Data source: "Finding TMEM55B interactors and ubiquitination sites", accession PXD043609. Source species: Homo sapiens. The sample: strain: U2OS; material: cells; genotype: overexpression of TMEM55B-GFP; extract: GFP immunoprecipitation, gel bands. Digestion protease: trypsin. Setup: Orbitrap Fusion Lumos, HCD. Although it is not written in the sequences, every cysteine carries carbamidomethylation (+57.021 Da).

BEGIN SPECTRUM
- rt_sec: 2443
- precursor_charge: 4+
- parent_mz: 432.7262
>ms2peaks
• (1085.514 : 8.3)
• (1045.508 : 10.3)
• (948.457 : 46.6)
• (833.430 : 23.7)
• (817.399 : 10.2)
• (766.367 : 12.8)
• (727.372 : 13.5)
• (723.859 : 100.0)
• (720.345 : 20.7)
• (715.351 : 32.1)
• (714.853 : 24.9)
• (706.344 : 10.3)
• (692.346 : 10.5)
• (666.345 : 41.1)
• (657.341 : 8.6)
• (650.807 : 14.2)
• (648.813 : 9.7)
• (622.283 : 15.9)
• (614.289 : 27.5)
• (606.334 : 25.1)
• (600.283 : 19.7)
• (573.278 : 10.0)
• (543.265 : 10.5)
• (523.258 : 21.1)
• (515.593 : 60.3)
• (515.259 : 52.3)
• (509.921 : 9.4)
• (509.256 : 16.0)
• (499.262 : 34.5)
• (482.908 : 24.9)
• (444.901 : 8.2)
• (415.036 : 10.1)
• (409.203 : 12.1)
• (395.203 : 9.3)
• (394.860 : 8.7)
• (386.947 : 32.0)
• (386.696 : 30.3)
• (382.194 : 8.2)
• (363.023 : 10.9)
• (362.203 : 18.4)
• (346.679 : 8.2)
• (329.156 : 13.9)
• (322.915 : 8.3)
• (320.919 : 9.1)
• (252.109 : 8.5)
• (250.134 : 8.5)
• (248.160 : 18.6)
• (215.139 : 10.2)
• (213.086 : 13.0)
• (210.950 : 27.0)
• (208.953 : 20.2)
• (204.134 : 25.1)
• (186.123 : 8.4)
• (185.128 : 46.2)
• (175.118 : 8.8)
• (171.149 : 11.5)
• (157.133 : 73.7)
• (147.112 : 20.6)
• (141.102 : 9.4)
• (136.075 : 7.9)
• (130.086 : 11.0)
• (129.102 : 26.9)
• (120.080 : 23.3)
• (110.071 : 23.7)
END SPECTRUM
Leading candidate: IAPN(deam)GRPFFIDHNTK - good
Mods: deamidation on N4
Precursor error: -2.0 ppm
Cleavages seen: 9 of 14
Species: Homo sapiens
Order taken from the database: I1-A2, G5-F9
Peaks accounted for: immonium H (110.071), immonium F (120.080), y1-H2O (129.102), y1-NH3 (130.086), y1 (147.112), a2 (157.133), b2 (185.128), int(PN(deam)) (213.086), y2 (248.160), y4²⁺ (250.134), int(HN) (252.109), int(N(deam)GR) (329.156), y3 (362.203), y13⁴⁺ (386.696), y13⁴⁺ 13C (386.947), y12³⁺ (482.908), y4 (499.262), y13³⁺ (515.259), y13³⁺ 13C (515.593), int(FFID) (523.258), y5 (614.289), y11-H2O²⁺ (657.341), y11²⁺ (666.345), y12-H2O²⁺ (714.853), y12-NH3²⁺ (715.351), y12²⁺ (723.859), y6 (727.372)